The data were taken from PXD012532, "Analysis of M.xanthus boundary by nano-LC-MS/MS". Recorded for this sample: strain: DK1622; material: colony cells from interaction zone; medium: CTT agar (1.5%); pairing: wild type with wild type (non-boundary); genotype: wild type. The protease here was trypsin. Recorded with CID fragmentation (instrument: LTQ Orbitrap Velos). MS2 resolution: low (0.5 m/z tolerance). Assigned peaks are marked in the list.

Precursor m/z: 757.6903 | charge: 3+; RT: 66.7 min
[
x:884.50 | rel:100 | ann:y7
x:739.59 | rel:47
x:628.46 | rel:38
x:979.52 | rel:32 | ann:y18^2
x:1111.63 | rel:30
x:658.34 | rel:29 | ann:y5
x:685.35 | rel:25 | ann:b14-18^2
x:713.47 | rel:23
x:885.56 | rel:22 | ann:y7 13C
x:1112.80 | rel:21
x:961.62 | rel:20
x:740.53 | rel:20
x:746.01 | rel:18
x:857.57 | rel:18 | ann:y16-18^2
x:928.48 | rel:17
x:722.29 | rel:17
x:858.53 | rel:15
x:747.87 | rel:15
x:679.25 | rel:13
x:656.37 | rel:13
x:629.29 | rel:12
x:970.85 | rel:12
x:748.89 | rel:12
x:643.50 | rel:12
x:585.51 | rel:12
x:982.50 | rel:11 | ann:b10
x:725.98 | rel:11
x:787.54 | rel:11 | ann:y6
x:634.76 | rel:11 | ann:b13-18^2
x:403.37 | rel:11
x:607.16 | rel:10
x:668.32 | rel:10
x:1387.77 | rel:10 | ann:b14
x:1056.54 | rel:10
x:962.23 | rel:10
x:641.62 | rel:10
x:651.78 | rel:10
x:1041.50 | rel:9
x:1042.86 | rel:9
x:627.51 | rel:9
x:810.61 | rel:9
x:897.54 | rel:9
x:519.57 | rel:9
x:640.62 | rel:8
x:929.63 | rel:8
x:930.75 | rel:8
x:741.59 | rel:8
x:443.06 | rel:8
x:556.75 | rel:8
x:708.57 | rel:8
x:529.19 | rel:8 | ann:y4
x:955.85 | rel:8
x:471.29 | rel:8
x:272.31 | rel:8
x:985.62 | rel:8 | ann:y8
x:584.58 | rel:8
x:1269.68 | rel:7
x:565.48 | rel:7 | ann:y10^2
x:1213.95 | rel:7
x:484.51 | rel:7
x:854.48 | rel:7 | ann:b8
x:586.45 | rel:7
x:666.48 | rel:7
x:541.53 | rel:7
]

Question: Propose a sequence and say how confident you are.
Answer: {"EALPEGQEGAC[Carbamidomethyl]GSTPEEQLLR": "99%"}

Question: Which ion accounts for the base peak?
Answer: The peak at m/z 884.50 comes from y7, that is, the last 7 residues (PEEQLLR), charge 1+.

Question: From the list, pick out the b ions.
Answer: b8, b10 and b14.